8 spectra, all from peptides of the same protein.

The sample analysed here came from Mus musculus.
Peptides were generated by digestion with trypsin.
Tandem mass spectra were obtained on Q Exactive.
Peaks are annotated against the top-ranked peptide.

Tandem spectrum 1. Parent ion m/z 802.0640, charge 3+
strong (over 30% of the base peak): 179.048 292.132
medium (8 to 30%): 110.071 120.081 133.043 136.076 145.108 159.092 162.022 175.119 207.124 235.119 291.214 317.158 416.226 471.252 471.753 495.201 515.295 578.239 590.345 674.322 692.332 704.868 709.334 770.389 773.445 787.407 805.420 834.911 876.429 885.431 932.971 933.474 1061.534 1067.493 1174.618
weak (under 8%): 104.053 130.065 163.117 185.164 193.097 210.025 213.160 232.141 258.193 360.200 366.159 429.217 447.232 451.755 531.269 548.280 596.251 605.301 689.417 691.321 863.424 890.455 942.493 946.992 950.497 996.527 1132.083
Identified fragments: 179.048 y1 +C[+57.0215], 292.132 y2 +L, 232.141 b1 +[+144.1021]-S, 360.200 b2 +Q, 447.232 b3 +S, 548.280 b4 +T, 605.301 b5 +G, 692.332 b6 +S, 805.420 b7 +L, 933.474 b8 +Q, 1061.534 b9 +Q, 1174.618 b10 +L, 704.868 b12++ +PH, 770.389 b13++ +M, 834.911 b14++ +E, 885.431 b15++ +T, 429.217 b3-H2O, 674.322 b6-H2O, 787.407 b7-H2O, 876.429 b15-H2O++, 932.971 b16-H2O++, 185.164 VL-CO internal, 207.124 PH-CO internal, 213.160 VL internal, 235.119 PH internal, 366.159 PHM internal, 495.201 PHME internal, 596.251 PHMET internal, 709.334 PHMETL internal, 104.053 imm. M, 110.071 imm. H, 133.043 imm. C(cam), 145.108 intact tag
Top candidate: [+144.1021]-SQSTGSLQQLPHMETLMVLC[+57.0215] [almost certain, 99%]

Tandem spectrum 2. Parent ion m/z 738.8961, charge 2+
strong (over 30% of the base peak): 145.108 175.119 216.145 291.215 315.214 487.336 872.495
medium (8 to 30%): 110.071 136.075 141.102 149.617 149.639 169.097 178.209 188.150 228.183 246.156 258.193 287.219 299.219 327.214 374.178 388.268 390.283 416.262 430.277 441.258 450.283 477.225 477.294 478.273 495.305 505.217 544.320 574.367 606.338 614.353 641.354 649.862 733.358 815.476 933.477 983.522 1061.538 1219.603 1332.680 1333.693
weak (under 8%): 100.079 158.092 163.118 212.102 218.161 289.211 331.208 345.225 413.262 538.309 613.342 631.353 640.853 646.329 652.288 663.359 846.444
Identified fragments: 175.119 y1 +R, 246.156 y2 +A, 646.329 y6, 733.358 y7 +S, 846.444 y8 +I, 933.477 y9 +S, 1061.538 y10 +Q, 1219.603 y12 +SA, 258.193 b1 +[+144.1021]-L, 345.225 b2 +S, 416.262 b3 +A, 544.320 b4 +Q, 631.353 b5 +S, 158.092 y1-NH3, 327.214 b2-H2O, 613.342 b5-H2O, 388.268 a3, 145.108 intact tag
Top candidate: [+144.1021]-LSAQSISTGNQAR [almost certain, 99%]

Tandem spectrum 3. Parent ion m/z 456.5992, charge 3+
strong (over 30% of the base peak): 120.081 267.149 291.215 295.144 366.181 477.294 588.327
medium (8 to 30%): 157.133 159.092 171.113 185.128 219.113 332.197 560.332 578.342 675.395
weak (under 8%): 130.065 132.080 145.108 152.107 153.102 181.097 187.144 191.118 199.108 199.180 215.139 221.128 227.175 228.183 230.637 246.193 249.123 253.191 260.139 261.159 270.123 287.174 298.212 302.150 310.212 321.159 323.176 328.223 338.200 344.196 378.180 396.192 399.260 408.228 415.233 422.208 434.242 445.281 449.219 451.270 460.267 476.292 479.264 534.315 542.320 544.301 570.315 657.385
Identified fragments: 291.215 y1 +K[+144.1021], 477.294 y2 +W, 578.342 y3 +T, 675.395 y4 +P, 338.200 y4++, 295.144 b2 +FF, 366.181 b3 +A, 479.264 b4 +L, 460.267 y2-NH3, 230.637 y2-NH3++, 560.332 y3-H2O, 657.385 y4-H2O, 267.149 a2, 451.270 a4, 157.133 AL-CO internal, 171.113 TP-CO internal, 181.097 TP-H2O internal, 185.128 AL internal, 187.144 LT-CO internal, 191.118 FA-CO internal, 199.108 TP internal, 199.180 LL-CO internal, 215.139 LT internal, 219.113 FA internal, 227.175 LL internal, 298.212 ALL internal, 310.212 LLT-H2O internal, 328.223 LLT internal, 332.197 FAL internal, 399.260 ALLT internal, 445.281 FALL internal, 120.081 imm. F, 159.092 imm. W, 145.108 intact tag
Top candidate: FFALLTPTWK[+144.1021] [almost certain, 99%]

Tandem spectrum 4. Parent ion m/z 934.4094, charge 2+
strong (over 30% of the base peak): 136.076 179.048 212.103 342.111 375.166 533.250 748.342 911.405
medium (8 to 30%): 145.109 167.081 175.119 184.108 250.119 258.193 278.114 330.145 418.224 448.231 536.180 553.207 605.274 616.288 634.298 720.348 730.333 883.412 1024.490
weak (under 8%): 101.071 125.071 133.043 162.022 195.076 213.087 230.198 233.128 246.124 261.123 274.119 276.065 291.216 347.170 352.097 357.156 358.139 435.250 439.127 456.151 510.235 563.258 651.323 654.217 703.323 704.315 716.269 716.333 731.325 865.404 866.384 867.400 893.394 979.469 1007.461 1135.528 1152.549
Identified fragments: 179.048 y1 +C[+57.0215], 342.111 y2 +Y, 456.151 y3 +N, 553.207 y4 +P, 716.269 y5 +Y, 258.193 b1 +[+144.1021]-I, 418.224 b2 +C[+57.0215], 533.250 b3 +D, 634.298 b4 +T, 748.342 b5 +N, 911.405 b6 +Y, 1024.490 b7 +I, 1152.549 b8 +Q, 439.127 y3-NH3, 536.180 y4-NH3, 616.288 b4-H2O, 730.333 b5-H2O, 893.394 b6-H2O, 1007.461 b7-NH3, 1135.528 b8-NH3, 230.198 a1, 720.348 a5, 883.412 a6, 184.108 PN-CO internal, 212.103 PN internal, 233.128 YP-CO internal, 250.119 NY-CO internal, 261.123 YP internal, 276.065 C[+57.0215]D internal, 278.114 NY internal, 375.166 YPN internal, 101.071 imm. Q, 133.043 imm. C(cam), 136.076 imm. Y, 145.109 intact tag
Top candidate: [+144.1021]-IC[+57.0215]DTNYIQYPNYC[+57.0215] [almost certain, 99%]

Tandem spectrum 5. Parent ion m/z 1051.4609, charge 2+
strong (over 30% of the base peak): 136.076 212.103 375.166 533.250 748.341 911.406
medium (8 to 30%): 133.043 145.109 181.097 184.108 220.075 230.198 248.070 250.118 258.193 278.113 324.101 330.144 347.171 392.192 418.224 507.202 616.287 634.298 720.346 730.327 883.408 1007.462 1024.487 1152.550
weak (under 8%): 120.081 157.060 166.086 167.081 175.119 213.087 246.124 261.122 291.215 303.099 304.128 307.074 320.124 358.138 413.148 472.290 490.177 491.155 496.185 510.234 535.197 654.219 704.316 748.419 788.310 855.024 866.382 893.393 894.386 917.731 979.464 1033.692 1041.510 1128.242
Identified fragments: 166.086 y1 +F, 413.148 y3 +C[+57.0215]S, 258.193 b1 +[+144.1021]-I, 418.224 b2 +C[+57.0215], 533.250 b3 +D, 634.298 b4 +T, 748.341 b5 +N, 911.406 b6 +Y, 1024.487 b7 +I, 1152.550 b8 +Q, 616.287 b4-H2O, 730.327 b5-H2O, 893.393 b6-H2O, 1007.462 b7-NH3, 230.198 a1, 720.346 a5, 883.408 a6, 184.108 PN-CO internal, 212.103 PN internal, 220.075 C[+57.0215]S-CO internal, 248.070 C[+57.0215]S internal, 250.118 NY-CO internal, 261.122 YP internal, 278.113 NY internal, 324.101 YC[+57.0215] internal, 375.166 YPN internal, 491.155 C[+57.0215]DTN internal, 535.197 PNYC[+57.0215] internal, 120.081 imm. F, 133.043 imm. C(cam), 136.076 imm. Y, 145.109 intact tag
Top candidate: [+144.1021]-IC[+57.0215]DTNYIQYPNYC[+57.0215]SF [almost certain, 99%]

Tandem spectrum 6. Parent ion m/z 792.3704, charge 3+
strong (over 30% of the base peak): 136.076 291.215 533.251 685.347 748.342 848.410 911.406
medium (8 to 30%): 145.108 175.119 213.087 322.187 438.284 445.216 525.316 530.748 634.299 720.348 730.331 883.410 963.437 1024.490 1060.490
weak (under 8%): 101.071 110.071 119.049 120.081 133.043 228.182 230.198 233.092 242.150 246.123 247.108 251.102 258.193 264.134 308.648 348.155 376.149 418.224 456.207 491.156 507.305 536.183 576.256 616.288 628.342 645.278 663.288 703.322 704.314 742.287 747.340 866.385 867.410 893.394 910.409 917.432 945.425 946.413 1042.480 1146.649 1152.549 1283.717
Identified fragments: 291.215 y1 +K[+144.1021], 438.284 y2 +F, 525.316 y3 +S, 685.347 y4 +C[+57.0215], 848.410 y5 +Y, 963.437 y6 +N[+0.9840], 1060.490 y7 +P, 530.748 y7++, 258.193 b1 +[+144.1021]-I, 418.224 b2 +C[+57.0215], 533.251 b3 +D, 634.299 b4 +T, 748.342 b5 +N, 911.406 b6 +Y, 1024.490 b7 +I, 1152.549 b8 +Q, 507.305 y3-H2O, 945.425 y6-H2O, 946.413 y6-NH3, 1042.480 y7-H2O, 616.288 b4-H2O, 730.331 b5-H2O, 893.394 b6-H2O, 230.198 a1, 720.348 a5, 883.410 a6, 213.087 PN[+0.9840] internal, 242.150 IQ internal, 376.149 YPN[+0.9840] internal, 491.156 C[+57.0215]DTN internal, 536.183 PN[+0.9840]YC[+57.0215] internal, 101.071 imm. Q, 120.081 imm. F, 133.043 imm. C(cam), 136.076 imm. Y, 145.108 intact tag
Top candidate: [+144.1021]-IC[+57.0215]DTNYIQYPN[+0.9840]YC[+57.0215]SFK[+144.1021] [almost certain, 99%]

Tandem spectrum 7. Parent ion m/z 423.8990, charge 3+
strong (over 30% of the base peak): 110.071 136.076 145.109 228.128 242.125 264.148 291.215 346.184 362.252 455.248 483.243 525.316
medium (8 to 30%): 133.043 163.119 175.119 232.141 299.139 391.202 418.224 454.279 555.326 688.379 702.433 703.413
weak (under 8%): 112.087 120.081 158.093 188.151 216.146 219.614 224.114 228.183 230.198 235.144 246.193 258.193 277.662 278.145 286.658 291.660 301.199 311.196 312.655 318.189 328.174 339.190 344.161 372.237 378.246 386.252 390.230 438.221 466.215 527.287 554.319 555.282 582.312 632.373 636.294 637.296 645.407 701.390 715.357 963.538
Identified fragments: 291.215 y1 +K[+144.1021], 362.252 y2 +A, 525.316 y3 +Y, 688.379 y4 +Y, 232.141 b1 +[+144.1021]-S, 346.184 b2 +N, 483.243 b3 +H, 242.125 b3++, 582.312 b4 +V, 291.660 b4++, 328.174 b2-H2O, 466.215 b3-NH3, 318.189 a2, 455.248 a3, 554.319 a4, 418.224 precursor-NH3+++, 110.071 imm. H, 136.076 imm. Y, 145.109 intact tag
Top candidate: [+144.1021]-SNHVYYAK[+144.1021] [almost certain, 99%]

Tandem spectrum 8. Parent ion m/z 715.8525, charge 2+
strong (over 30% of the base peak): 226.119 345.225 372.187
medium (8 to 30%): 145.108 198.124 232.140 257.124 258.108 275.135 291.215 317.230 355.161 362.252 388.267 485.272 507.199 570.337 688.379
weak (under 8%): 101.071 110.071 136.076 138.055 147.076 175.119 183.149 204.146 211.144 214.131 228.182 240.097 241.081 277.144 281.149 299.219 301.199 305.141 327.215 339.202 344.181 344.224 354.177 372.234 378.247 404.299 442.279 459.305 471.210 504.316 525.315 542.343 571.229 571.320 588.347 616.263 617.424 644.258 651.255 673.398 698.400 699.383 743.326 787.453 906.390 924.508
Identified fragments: 291.215 y1 +K[+144.1021], 362.252 y2 +A, 525.315 y3 +Y, 688.379 y4 +Y, 787.453 y5 +V, 924.508 y6 +H, 305.141 b1 +[+144.1021]-C[+57.0215], 507.199 b3 +SN[+0.9840], 644.258 b4 +H, 743.326 b5 +V, 906.390 b6 +Y, 345.225 y2-NH3, 277.144 a1, 616.263 a4, 110.071 imm. H, 136.076 imm. Y, 145.108 intact tag
Top candidate: [+144.1021]-C[+57.0215]SN[+0.9840]HVYYAK[+144.1021] [highly likely, 95%]

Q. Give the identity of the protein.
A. Acrosin-binding protein (Acrbp, Q3V140).

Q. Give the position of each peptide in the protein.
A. FFALLTPTWK (45-54), CSNHVYYAK (110-118), SNHVYYAK (111-118), SQSTGSLQQLPHMETLMVLC (307-326), LSAQSISTGNQAR (406-418), ICDTNYIQYPNYC (473-485), ICDTNYIQYPNYCSF (473-487), ICDTNYIQYPNYCSFK (473-488).

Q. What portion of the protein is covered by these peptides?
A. 68 of 540 amino acid residues (13%).